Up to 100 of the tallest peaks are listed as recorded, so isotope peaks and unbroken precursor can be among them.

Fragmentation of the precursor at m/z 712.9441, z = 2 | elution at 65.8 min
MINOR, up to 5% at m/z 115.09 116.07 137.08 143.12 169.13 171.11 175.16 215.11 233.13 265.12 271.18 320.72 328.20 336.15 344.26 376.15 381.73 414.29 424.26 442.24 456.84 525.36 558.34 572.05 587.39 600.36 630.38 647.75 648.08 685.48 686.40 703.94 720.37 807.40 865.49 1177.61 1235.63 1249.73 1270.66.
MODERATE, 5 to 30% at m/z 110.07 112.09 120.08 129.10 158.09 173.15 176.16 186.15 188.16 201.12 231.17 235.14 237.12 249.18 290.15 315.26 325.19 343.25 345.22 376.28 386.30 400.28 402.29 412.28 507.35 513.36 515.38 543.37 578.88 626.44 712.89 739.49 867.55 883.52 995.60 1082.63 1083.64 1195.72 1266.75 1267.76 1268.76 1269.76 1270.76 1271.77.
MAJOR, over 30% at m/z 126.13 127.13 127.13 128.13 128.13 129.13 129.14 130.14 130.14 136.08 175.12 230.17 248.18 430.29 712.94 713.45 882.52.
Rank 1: [+229.1629]-LSIPVQVGGGLR
Est. probability: 0.99
Modifications: a TMT 6/10/11-plex tag on the N-terminus; Chemical formula: C61[13C]4H114N17[15N]O17; Theoretical neutral mass: 1423.8714 Da; Matched intensity: 72%; Bonds covered: 7 of 11; From protein: 1-(5-phosphoribosyl)-5-[(5-phosphoribosylamino)methylideneamino] imidazole-4-carboxamide isomerase (hisA, Q8GJM0); Species: Synechococcus elongatus; Neutral mass: 1423.874 Da; Residues the ladder does not order: P4-V5, V7-G9, G10-L11
Peak assignments: 175.12 = y_1+ +R, 345.22 = y_3+ +GL, 558.34 = y_6+ +VGG, 686.40 = y_7+ +Q, 882.52 = y_9+ +PV, 995.60 = y_10+ +I, 1082.63 = y_11+ +S, 343.25 = b_1+ +[+229.1629]-L, 430.29 = b_2+ +S, 543.37 = b_3+ +I, 739.49 = b_5+ +PV, 867.55 = b_6+ +Q, 158.09 = y_1-NH3+, 271.18 = y_2-NH3+, 328.20 = y_3-NH3+, 442.24 = y_5-NH3+, 865.49 = y_9-NH3+, 412.28 = b_2-H2O+, 525.36 = b_3-H2O+, 315.26 = a_1+, 402.29 = a_2+, 515.38 = a_3+, 703.94 = p-H2O++, 712.94 = p++, 325.19 = internal PVQ, 424.26 = internal PVQV, 112.09 = Imm-R-NH3, 230.17 = tag ion, 126.13 = tag reporter, 127.13 = tag reporter, 127.13 = tag reporter, 128.13 = tag reporter, 128.13 = tag reporter, 129.13 = tag reporter, 129.14 = tag reporter, 130.14 = tag reporter, 130.14 = tag reporter, 231.17 = tag ion M+1, 344.26 = b_1+ M+1, 713.45 = p++ M+1, 883.52 = y_9+ M+1, 1083.64 = y_11+ M+1

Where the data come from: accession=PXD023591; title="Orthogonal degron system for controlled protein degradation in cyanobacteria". Sample species: Synechococcus elongatus PCC 7942 = FACHB-805. The sample: strain: PCC 7942; method: TMT labelling, nanoLC-MS/MS Q Exactive HF-X, HCD DDA; mixed conditions: uninduced, 2 h induced, 4 h induced degron system (3 replicates each). Protein digestion was performed with trypsin.